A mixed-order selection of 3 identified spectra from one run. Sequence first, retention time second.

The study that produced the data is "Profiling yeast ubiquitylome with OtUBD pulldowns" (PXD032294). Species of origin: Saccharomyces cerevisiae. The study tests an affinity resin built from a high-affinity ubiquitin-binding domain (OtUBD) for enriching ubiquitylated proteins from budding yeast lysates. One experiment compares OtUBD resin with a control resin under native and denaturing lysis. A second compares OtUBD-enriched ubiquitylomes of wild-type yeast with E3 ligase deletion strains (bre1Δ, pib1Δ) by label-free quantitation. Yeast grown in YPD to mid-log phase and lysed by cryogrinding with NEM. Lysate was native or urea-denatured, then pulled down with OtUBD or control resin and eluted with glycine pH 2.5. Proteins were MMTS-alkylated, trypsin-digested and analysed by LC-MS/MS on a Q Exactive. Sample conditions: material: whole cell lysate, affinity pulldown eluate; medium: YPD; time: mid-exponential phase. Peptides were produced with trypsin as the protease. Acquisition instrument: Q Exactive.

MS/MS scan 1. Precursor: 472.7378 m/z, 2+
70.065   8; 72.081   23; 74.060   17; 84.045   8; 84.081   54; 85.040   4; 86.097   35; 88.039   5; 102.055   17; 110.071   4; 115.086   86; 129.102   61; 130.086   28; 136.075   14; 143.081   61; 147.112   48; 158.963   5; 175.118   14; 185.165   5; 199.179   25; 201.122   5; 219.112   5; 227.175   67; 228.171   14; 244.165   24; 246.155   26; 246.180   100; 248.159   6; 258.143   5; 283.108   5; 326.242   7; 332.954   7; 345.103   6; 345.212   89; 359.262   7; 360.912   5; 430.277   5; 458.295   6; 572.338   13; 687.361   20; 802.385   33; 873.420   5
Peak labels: y1 (147.112), y2 (248.159), y3 (345.212), y4 (458.295), y5 (572.338), y6 (687.361), y7 (802.385), y8 (873.420), b2 (143.081), y1-H2O (129.102), y1-NH3 (130.086), a2 (115.086), internal DN[+0.9840]N (345.103), imm(P) (70.065), imm(T) (74.060), imm(K-NH3) (84.081), imm(L/I) (86.097), imm(D) (88.039)
Match: AADN[+0.9840]NIPTK 0.95
Elution time: 32.9 minutes

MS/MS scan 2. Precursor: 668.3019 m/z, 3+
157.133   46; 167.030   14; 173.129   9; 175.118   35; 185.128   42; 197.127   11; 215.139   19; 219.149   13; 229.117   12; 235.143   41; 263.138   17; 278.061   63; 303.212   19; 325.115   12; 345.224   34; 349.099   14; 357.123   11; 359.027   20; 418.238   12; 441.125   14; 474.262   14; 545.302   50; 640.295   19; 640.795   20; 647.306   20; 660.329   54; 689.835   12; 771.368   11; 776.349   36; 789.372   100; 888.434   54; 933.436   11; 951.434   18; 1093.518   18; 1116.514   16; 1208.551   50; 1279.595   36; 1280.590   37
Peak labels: y2 (303.212), y3 (418.238), y5 (647.306), y6 (776.349), y9 (1093.518), y10 (1208.551), y11 (1279.595), y11^2 (640.295), y12^2 (689.835), y13^2 (771.368), b2 (185.128), a2 (157.133), internal AC[+45.9877]Q (349.099), internal C[+45.9877]QY (441.125), y11^2+i (640.795), y11+i (1280.590)
Match: LAC[+45.9877]QYVAN[+0.9840]GFLENDDRK 0.99
Elution time: 120.1 minutes

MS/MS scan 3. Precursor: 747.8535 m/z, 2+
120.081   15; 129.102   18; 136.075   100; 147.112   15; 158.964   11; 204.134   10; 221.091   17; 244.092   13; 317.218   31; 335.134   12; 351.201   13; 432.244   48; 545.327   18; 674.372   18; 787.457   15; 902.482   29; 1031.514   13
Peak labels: y1 (147.112), y3 (317.218), y4 (432.244), y5 (545.327), y6 (674.372), y7 (787.457), y8 (902.482), y9 (1031.514), b2 (221.091), b3 (335.134), y1-H2O (129.102), internal NE (244.092), imm(Y) (136.075)
Match: YGNEEDLEIN[+0.9840]GIK 0.98
Elution time: 91.5 minutes